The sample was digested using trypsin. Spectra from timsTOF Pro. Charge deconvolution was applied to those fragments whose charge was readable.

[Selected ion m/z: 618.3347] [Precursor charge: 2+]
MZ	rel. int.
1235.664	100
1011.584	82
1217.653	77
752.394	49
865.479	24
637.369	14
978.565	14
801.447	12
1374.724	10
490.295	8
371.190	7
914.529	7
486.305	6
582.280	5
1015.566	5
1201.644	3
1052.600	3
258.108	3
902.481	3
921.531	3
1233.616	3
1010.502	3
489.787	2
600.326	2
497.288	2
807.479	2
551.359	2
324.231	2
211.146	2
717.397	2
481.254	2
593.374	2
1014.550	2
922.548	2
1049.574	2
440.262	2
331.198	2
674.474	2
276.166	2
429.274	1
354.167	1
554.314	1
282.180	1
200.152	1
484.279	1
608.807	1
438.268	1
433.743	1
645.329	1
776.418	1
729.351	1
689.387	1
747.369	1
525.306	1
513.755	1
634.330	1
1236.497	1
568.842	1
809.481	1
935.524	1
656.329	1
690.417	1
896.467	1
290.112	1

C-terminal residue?
Arginine, i.e. R.

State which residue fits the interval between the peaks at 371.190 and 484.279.
The residue matching the gap of 113.089 is leucine or isoleucine (L/I), residue mass 113.084.

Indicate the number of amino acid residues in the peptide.
Peptide length = 9 residues.

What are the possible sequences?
{"QELIDFK[+86.0368]TR": "90%"}

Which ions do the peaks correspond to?
258.108	b2
276.166	y2
354.167	b3-17
371.190	b3
484.279	b4
489.787	y7^2
490.295	y3
554.314	y8^2
582.280	b5-17
637.369	y4
729.351	b6-17
752.394	y5
865.479	y6
978.565	y7
1235.664	parent

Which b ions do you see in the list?
b2, b3 and b4.

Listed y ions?
y2, y3, y4, y5, y6, y7 and y8.

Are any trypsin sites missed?
No.

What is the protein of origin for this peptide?
Sorting nexin-6 (Snx6, Q6P8X1), residues 360 to 368.